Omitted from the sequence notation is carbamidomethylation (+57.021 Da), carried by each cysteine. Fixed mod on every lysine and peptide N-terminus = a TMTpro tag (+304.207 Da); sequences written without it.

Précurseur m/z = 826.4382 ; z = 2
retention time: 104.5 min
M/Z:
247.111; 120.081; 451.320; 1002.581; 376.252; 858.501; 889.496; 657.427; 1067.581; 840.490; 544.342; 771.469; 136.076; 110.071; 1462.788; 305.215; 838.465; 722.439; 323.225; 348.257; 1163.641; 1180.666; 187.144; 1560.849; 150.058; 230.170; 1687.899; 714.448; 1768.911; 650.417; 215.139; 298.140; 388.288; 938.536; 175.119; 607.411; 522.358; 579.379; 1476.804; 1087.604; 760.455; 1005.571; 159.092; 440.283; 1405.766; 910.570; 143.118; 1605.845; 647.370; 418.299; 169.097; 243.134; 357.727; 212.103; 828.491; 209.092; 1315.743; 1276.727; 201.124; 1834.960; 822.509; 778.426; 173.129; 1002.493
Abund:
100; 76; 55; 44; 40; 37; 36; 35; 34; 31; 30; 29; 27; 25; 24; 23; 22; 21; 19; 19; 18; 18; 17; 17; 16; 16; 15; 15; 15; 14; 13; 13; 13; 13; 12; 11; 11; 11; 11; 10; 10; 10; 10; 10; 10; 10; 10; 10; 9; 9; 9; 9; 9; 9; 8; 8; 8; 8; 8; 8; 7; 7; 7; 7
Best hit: APALGGSFTGLEPM
ID confidence: almost certain, 99%
Not ruled out: none found
Modifications: only the fixed ones | Molecular formula: C68[13C]7H119N15[15N]2O22S | Precursor error: +0.4 ppm | Cleavages seen: 11 of 13 | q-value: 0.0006 | Termini: one end was not made by the enzyme | Residues whose order the peaks leave open: P2-A3, T9-G10
Annotated peaks: {"120.081": "imm. F", "150.058": "y(1)", "247.111": "y(2)", "305.215": "cleaved tag", "348.257": "a(1)", "376.252": "b(1)", "544.342": "b(3)", "657.427": "b(4)", "714.448": "b(5)", "771.469": "b(6)", "840.490": "b(7)-H2O", "858.501": "b(7)", "1005.571": "b(8)", "1163.641": "b(10)", "1276.727": "b(11)", "1405.766": "b(12)"}

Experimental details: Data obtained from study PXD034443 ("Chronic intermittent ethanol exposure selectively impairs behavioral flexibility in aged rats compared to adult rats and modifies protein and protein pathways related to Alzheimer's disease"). The sample originates from Rattus norvegicus. Conditions of this sample: material: hippocampus; time: young adult (8 weeks old at start); tmt mix: ethanol gavage and water gavage rats; fraction: 3. Cleaved with trypsin. The instrument used was Q Exactive HF.